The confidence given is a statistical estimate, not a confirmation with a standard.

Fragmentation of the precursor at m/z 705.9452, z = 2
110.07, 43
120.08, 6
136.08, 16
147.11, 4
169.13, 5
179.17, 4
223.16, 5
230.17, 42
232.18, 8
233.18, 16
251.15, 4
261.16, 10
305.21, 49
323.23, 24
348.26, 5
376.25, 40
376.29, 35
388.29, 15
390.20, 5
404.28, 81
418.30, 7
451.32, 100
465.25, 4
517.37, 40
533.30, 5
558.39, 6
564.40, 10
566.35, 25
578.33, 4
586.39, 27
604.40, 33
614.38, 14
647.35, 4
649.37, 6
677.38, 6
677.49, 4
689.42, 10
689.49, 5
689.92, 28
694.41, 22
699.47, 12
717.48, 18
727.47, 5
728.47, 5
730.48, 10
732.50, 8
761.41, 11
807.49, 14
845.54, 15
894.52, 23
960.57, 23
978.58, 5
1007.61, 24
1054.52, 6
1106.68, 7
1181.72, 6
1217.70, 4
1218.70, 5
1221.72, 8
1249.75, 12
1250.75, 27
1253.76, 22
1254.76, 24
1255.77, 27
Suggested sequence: [TMTpro]-VLSLQDK[TMTpro] (firm)
Modifications: a TMTpro tag on the N-terminus and a TMTpro tag on K7; Calculated monoisotopic mass: 1409.8739 Da; Explained intensity: 50%; Backbone bonds with an ion: 6 of 6; Neutral mass: 1409.876 Da; Residues whose order the peaks leave open: none
Identified fragments: whole tag (305.21), a1 (376.29), b1 (404.28), y1 (451.32), b2 (517.37), y2 (566.35), b3-H2O (586.39), b3 (604.40), y3-NH3 (677.38), a4 (689.49), y3 (694.41), b4-H2O (699.47), b4 (717.48), y4 (807.49), b5 (845.54), y5 (894.52), b6 (960.57), y6 (1007.61)

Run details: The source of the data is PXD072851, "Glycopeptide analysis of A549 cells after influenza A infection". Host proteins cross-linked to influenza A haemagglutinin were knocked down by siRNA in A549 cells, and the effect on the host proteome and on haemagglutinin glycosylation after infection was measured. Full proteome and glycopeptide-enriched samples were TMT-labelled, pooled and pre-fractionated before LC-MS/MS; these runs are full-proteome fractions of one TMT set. The peptides come from proteins digested with trypsin. The fragmentation method was HCD.